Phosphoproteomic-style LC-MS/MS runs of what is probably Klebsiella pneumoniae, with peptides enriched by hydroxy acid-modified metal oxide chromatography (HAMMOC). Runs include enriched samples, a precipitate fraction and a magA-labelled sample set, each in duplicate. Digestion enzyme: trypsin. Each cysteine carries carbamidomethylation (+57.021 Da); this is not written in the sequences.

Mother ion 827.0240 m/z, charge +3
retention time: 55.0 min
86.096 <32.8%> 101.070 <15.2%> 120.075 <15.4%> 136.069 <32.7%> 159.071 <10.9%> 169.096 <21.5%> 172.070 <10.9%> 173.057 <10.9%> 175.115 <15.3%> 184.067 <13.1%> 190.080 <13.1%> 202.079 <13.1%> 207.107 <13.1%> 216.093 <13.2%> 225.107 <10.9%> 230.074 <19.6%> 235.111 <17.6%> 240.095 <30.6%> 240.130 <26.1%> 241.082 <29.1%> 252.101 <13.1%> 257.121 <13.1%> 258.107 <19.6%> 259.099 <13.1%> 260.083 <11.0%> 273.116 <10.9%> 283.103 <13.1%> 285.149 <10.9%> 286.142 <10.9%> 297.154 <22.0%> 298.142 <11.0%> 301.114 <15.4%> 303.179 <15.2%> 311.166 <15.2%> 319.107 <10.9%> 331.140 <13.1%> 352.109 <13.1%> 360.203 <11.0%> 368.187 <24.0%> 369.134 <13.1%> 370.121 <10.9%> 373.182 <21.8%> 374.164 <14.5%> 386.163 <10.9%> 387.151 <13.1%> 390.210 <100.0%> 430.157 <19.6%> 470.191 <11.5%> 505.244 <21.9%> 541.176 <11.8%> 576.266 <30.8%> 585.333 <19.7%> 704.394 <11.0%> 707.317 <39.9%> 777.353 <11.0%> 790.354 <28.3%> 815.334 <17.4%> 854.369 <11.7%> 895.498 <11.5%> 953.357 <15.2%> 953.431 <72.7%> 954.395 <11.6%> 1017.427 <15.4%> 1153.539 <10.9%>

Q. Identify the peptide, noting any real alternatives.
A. {"DGQEEQQVSFNSIYM(+15.99)MADSGAR": "98%"}

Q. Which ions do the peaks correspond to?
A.
- y4, 390.210
- y9-CH4SO, 953.431
- y7, 707.317
- immonium L/I, 86.096
- y6, 576.266
- y8-CH4SO, 790.354
- y5, 505.244
- y4-NH3, 373.182
- b4, 430.157
- b7, 815.334
- y9, 1017.427
- b3, 301.114
- y1, 175.115
- immonium Q, 101.070
- y3, 303.179
- b3-H2O, 283.103
- int(QEE), 387.151
- b5-H2O, 541.176
- y8, 854.369
- int(EQQ), 386.163
- y11-CH4SO, 1153.539
- b2, 173.057
- a3, 273.116
- y3-NH3, 286.142

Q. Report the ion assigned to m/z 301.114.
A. m/z 301.114 is identified as b3, representing the first 3 residues (DGQ), charge 1+.

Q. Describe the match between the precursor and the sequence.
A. The calculated m/z comes out at 827.0215, for an error of +3.0 ppm.